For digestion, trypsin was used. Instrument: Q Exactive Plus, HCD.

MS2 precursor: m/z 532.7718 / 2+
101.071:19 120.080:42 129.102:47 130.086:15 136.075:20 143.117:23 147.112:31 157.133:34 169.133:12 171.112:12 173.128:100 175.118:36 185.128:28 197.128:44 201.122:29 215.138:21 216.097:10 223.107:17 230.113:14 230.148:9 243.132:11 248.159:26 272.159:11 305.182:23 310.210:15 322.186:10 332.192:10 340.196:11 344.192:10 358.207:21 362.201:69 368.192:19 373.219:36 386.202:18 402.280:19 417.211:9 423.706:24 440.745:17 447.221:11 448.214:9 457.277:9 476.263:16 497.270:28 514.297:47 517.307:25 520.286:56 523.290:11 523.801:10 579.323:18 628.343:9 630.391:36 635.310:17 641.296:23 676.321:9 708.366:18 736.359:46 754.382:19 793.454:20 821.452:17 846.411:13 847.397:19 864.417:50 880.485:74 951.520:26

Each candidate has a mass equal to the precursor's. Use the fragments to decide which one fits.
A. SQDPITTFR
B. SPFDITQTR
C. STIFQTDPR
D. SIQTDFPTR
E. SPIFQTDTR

SIQTDFPTR, candidate D. Matched b and y ions stand at 3 for A, 1 for B, 1 for C, 7 for D and 1 for E.

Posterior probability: 99%
Peak assignments: Q immonium = 101.07, F immonium = 120.08, a2 = 173.13, y1 = 175.12, b2 = 201.12, y3 = 373.22, y7-H2O²⁺ = 423.71, y4 = 520.29, y5 = 635.31, y6 = 736.36, y7-H2O = 846.41, y7-NH3 = 847.40, y7 = 864.42